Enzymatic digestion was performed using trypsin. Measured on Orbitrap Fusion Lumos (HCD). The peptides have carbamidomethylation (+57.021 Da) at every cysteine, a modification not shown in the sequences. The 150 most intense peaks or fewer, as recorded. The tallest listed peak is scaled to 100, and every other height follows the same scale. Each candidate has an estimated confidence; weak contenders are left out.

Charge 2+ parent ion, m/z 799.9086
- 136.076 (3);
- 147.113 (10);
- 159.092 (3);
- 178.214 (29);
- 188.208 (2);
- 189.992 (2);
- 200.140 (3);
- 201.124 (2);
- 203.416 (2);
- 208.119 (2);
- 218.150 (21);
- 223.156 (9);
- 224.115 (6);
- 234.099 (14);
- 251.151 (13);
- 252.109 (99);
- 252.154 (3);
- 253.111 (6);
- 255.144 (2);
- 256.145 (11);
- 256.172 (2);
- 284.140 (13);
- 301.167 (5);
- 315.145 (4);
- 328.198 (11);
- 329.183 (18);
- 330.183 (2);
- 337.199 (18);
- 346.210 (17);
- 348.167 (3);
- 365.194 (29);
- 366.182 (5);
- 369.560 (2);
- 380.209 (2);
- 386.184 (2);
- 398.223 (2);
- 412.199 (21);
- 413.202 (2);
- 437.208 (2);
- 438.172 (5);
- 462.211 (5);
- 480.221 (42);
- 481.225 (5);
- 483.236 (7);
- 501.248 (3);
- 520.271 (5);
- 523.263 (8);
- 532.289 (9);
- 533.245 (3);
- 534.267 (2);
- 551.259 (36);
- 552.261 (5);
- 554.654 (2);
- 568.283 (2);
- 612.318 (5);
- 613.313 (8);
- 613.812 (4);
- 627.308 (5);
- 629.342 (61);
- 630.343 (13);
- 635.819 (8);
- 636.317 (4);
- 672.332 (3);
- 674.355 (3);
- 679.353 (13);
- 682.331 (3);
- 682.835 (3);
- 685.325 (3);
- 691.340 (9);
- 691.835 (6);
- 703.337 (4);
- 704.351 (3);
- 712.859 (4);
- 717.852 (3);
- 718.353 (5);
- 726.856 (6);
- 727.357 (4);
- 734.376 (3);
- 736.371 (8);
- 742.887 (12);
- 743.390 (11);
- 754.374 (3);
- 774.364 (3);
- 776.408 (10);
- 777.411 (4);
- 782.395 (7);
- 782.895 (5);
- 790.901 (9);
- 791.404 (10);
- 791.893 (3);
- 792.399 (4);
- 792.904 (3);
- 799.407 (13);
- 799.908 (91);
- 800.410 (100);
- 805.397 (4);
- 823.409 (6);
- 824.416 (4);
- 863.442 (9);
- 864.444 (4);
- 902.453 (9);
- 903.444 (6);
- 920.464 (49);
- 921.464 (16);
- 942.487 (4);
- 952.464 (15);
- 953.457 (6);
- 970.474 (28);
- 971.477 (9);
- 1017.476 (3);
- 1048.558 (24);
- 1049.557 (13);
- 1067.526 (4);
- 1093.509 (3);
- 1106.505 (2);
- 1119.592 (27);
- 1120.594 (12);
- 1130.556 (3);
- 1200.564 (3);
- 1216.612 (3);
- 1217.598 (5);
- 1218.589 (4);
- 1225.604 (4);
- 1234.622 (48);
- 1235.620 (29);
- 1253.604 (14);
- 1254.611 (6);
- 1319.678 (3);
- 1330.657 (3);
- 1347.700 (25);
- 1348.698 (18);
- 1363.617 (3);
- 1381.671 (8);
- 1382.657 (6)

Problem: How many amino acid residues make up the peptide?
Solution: Its length is 15 residues.

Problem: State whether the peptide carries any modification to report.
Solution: The answer is no.

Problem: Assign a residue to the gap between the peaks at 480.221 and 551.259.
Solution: The residue matching the gap of 71.038 is alanine (A), residue mass 71.037.

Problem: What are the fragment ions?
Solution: 147.113 = y1 +K | 218.150 = y2 +A | 346.210 = y3 +Q | 532.289 = y4 +W | 629.342 = y5 +P | 776.408 = y6 +F | 863.442 = y7 +S | 920.464 = y8 +G | 1048.558 = y9 +K | 1119.592 = y10 +A | 1234.622 = y11 +D | 1347.700 = y12 +L | 674.355 = y12^2 | 742.887 = y13^2 +H | 252.109 = b3 +GGH | 365.194 = b4 +L | 480.221 = b5 +D | 551.259 = b6 +A | 679.353 = b7 +K | 736.371 = b8 +G | 823.409 = b9 +S | 970.474 = b10 +F | 1067.526 = b11 +P | 534.267 = b11^2 | 1253.604 = b12 +W | 627.308 = b12^2 | 1381.671 = b13 +Q | 691.340 = b13^2 | 726.856 = b14^2 +A | 200.140 = y2-18 | 201.124 = y2-17 | 328.198 = y3-18 | 329.183 = y3-17 | 612.318 = y5-17 | 902.453 = y8-18 | 903.444 = y8-17 | 1216.612 = y11-18 | 1217.598 = y11-17 | 734.376 = y13-17^2 | 234.099 = b3-18 | 462.211 = b5-18 | 533.245 = b6-18 | 805.397 = b9-18 | 952.464 = b10-18 | 682.331 = b13-18^2 | 717.852 = b14-18^2 | 224.115 = a3 | 337.199 = a4 | 523.263 = a6 | 790.901 = precursor-18^2 | 799.908 = precursor^2 | 223.156 = internal HL-28 | 251.151 = internal HL | 256.145 = internal PW-28 | 284.140 = internal PW | 315.145 = internal WQ | 386.184 = internal WQA | 412.199 = internal PWQ | 483.236 = internal PWQA | 159.092 = immonium W | 252.154 = internal HL M+1 | 253.111 = b3 M+1 | 330.183 = y3-17 M+1 | 413.202 = internal PWQ M+1 | 481.225 = b5 M+1 | 552.261 = b6 M+1 | 630.343 = y5 M+1 | 682.835 = b13-18^2 M+1 | 718.353 = b14-18^2 M+1 | 727.357 = b14^2 M+1 | 743.390 = y13^2 M+1 | 777.411 = y6 M+1 | 791.404 = precursor-18^2 M+1 | 800.410 = precursor^2 M+1 | 824.416 = b9 M+1 | 864.444 = y7 M+1 | 921.464 = y8 M+1 | 971.477 = b10 M+1 | 1049.557 = y9 M+1 | 1120.594 = y10 M+1 | 1235.620 = y11 M+1 | 1254.611 = b12 M+1 | 1348.698 = y12 M+1

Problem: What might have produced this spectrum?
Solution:
- GGHLDAKGSFPWQAK (confidence 0.99)

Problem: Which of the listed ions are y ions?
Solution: y1, y2, y3, y4, y5, y6, y7, y8, y9, y10, y11, y12 and y13.

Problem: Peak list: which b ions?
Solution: b3, b4, b5, b6, b7, b8, b9, b10, b11, b12, b13 and b14.

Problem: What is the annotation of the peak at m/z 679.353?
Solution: m/z 679.353 is identified as b7, representing the first 7 residues (GGHLDAK), charge 1+.

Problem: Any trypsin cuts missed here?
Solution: The peptide has 1, after K7.